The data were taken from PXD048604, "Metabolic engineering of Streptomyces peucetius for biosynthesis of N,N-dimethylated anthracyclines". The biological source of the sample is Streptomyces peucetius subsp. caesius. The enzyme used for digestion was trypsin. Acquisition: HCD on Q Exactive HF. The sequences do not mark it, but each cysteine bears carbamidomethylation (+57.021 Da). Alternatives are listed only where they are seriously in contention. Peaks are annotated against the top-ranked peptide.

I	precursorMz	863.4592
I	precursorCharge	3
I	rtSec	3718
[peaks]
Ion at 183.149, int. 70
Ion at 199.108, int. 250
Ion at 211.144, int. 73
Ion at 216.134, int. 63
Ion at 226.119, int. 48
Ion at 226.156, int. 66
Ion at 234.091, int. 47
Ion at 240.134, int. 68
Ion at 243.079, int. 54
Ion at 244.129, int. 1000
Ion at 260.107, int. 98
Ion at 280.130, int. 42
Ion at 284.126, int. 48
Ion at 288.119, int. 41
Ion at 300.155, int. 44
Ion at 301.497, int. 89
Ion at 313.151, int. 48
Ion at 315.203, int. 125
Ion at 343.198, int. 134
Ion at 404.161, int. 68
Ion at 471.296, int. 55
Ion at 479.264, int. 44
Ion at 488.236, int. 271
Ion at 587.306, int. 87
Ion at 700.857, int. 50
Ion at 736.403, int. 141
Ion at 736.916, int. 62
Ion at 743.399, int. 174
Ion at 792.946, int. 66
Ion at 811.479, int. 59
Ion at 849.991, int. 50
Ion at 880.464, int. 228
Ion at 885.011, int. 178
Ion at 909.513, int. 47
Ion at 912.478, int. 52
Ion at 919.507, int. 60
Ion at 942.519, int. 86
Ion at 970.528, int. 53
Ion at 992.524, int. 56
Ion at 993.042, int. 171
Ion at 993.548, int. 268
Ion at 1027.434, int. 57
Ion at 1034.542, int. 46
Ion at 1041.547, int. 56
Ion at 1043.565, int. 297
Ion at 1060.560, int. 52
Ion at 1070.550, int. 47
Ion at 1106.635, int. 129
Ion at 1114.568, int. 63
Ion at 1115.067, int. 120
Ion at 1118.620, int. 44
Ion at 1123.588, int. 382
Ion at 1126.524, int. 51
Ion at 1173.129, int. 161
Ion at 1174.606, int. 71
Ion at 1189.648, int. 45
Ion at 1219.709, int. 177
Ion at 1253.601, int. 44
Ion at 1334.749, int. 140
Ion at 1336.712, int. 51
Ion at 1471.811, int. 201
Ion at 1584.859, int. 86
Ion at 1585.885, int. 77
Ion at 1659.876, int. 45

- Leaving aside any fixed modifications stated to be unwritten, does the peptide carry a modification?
  None to report.

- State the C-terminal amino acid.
  Glutamate, symbol E.

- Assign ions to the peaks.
    488.236 y4+
  587.306 y5+ +V
  743.399 y6+ +R
  880.464 y7+ +H
  993.548 y8+ +L
  1106.635 y9+ +L
  1219.709 y10+ +L
  1334.749 y11+ +D
  1471.811 y12+ +H
  736.403 y12++
  1584.859 y13+ +L
  792.946 y13++
  885.011 y15++ +AL
  942.519 y16++ +D
  993.042 y17++ +T
  1043.565 y18++ +T
  1123.588 y19++ +C
  1173.129 y20++ +V
  244.129 b3+ +SGV
  343.198 b4+ +V
  1114.568 y19-H2O++
  1115.067 y19-NH3++
  226.119 b3-H2O+
  992.524 b18-H2O++
  216.134 a3+
  315.203 a4+
  226.156 int(PK)
  260.107 int(VC)
  288.119 int(TDA)
  300.155 int(DAL)
  479.264 int(LLHD)

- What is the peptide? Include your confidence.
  {"SGVVCTTDALLHDLLLHRVPKDE": "99%"}